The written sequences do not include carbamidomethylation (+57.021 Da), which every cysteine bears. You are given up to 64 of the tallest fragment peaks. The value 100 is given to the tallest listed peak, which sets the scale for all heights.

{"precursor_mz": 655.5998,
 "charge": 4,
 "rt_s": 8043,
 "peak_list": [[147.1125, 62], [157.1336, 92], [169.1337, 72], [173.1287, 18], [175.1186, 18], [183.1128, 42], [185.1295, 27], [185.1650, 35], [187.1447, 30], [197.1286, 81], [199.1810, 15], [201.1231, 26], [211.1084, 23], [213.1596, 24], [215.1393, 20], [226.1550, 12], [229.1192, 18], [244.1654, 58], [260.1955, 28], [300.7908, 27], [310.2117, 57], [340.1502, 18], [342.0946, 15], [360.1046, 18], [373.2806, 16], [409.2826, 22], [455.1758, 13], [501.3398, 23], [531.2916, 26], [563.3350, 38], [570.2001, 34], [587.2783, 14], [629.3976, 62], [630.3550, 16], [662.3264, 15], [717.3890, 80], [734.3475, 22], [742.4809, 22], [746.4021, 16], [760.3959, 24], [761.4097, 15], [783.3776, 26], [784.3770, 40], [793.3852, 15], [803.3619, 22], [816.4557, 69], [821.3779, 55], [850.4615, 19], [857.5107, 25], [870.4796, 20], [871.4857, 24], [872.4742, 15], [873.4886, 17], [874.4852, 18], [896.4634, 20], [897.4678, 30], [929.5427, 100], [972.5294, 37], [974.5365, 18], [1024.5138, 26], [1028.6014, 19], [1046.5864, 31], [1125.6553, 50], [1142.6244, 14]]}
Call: AIPSLHGPLM[Oxidation]VLNHVVQQDYFPK (uncertain)
Assigned peaks:
157.1336  a2
147.1125  y1
244.1654  y2
185.1295  b2
1024.5138  y8
226.1550  y2-H2O
Likely interfering peptide: DRDVTFSPATIEEELIK, 3+, precursor 655.01. Ions: y2 260.1955, y3 373.2806, b5 587.2783, b6 734.3475, b7 821.3779, y7 873.4886, y8 974.5365, y10 1142.6244

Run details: This one is from Rattus norvegicus. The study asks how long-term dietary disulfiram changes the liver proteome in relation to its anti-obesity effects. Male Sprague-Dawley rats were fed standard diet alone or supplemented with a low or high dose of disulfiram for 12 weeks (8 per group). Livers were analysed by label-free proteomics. Sample conditions: strain: Sprague-Dawley; material: liver; treatment: disulfiram; dose: 100 mg/kg body weight; medium: standard diet; time: 12 weeks. The sample was digested using trypsin. Which instrument and fragmentation? Q Exactive and HCD.